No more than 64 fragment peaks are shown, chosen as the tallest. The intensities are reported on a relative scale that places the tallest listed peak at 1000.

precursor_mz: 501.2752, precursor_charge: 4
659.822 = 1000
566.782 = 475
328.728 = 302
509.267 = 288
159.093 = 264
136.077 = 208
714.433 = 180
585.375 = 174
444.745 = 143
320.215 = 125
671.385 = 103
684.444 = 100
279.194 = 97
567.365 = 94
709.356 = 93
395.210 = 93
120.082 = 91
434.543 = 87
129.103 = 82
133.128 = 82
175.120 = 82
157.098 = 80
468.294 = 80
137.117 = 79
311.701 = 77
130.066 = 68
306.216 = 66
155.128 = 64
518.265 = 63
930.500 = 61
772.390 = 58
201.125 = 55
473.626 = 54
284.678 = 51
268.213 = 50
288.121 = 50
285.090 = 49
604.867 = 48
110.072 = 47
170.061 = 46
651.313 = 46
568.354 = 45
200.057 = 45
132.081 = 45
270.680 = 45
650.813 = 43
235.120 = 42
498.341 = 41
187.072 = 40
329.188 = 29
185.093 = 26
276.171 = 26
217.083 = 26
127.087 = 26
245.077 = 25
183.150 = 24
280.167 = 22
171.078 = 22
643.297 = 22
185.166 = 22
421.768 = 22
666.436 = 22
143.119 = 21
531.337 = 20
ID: KKTNLVWDEVSGQWRR, probability 99%
Chemical formula: C89H140N28O25 | Theoretical neutral mass: 2001.0544 Da | Mass error: +8.6 ppm | Cleavages seen: 8 of 15 | Neutral mass: 2001.072 Da
Interpreted peaks: y10++ at 659.822 | y9++ at 566.782 | y8++ at 509.267 | W immonium at 159.093 | b5 at 585.375 | y7++ at 444.745 | b6 at 684.444 | b5-H2O at 567.365 | y11++ at 709.356 | y6++ at 395.210 | b2++ at 129.103 | y1 at 175.120 | y6-NH3 at 772.390 | b5-NH3++ at 284.678 | y10-NH3++ at 651.313 | b5-NH3 at 568.354 | y10-H2O++ at 650.813 | b8+++ at 329.188 | int. DE-CO at 217.083 | int. DE at 245.077 | b6-H2O at 666.436

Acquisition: The biological material was derived from Homo sapiens. Recorded for this sample: extract: whole proteome; method: triplex SILAC (light/medium/heavy), basic reversed-phase fractionation, Q Exactive; silac mix: light DMSO, medium lenalidomide 1 uM, heavy lenalidomide 10 uM; fraction: 16. Digest: trypsin. Fragmentation used: HCD.